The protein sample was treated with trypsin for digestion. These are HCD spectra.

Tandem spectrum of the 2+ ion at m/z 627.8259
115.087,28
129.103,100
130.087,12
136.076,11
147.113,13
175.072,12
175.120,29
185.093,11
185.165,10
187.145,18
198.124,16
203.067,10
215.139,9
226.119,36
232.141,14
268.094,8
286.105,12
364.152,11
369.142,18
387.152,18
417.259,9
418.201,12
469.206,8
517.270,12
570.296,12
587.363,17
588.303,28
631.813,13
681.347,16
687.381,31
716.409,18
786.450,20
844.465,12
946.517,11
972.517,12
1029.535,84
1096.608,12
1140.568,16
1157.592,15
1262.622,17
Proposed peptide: PQGGEVVAVGEGR
Posterior probability: 99%
Could also be: nothing close
Chemical formula: C52H87N17O19; Precursor mass error: +0.7 ppm; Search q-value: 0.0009; Neutral mass: 1253.637 Da
Annotated peaks:
115.087,28 (none)
129.103,100 (none)
130.087,12 (none)
136.076,11 (none)
147.113,13 (none)
175.072,12 (none)
175.120,29 (y1)
185.093,11 (none)
185.165,10 (none)
187.145,18 (none)
198.124,16 (a2)
203.067,10 (none)
215.139,9 (none)
226.119,36 (b2)
232.141,14 (y2)
268.094,8 (none)
286.105,12 (none)
364.152,11 (none)
369.142,18 (none)
387.152,18 (none)
417.259,9 (none)
418.201,12 (y4)
469.206,8 (b5)
517.270,12 (y5)
570.296,12 (y6-H2O)
587.363,17 (none)
588.303,28 (none)
631.813,13 (none)
681.347,16 (none)
687.381,31 (y7)
716.409,18 (none)
786.450,20 (y8)
844.465,12 (none)
946.517,11 (none)
972.517,12 (y10)
1029.535,84 (y11)
1096.608,12 (none)
1140.568,16 (y12-NH3)
1157.592,15 (y12)
1262.622,17 (none)